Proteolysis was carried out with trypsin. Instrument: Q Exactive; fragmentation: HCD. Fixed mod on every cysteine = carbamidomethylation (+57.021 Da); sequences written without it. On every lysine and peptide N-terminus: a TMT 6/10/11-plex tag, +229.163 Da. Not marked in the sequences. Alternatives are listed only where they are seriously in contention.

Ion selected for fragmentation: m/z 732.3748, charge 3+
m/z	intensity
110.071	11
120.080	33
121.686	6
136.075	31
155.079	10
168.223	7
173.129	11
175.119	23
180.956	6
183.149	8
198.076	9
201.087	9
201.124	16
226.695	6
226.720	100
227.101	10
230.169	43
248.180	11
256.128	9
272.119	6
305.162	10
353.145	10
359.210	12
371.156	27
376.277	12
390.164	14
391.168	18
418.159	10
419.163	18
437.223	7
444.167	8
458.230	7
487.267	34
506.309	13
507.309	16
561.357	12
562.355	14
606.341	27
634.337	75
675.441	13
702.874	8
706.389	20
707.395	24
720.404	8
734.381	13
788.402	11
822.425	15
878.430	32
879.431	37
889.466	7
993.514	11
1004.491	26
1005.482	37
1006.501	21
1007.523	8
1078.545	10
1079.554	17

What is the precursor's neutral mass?
2194.103 Da = 3 × (m/z − 1.00728).

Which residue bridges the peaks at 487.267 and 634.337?
Gap: 147.070 | Match: phenylalanine (F) | Residue mass: 147.068

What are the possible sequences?
EQFPGTDISLGDAEAIFR - 99%

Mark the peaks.
120.080 (F immonium) | 175.119 (y1) | 230.169 (intact tag) | 256.128 (int(PGT)) | 272.119 (int(AEA)) | 305.162 (y2-NH3) | 359.210 (b1) | 371.156 (int(PGTD)) | 487.267 (b2) | 506.309 (y4) | 606.341 (a3) | 634.337 (b3) | 706.389 (y6) | 788.402 (b5) | 878.430 (y8) | 889.466 (b6) | 1004.491 (b7) | 1078.545 (y10)

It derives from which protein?
Dolichyl-diphosphooligosaccharide--protein glycosyltransferase subunit 2 (C24_LOCUS18718, A0A5S9XUD4), residues 158 to 175; it is shared, with other genes numbering 3.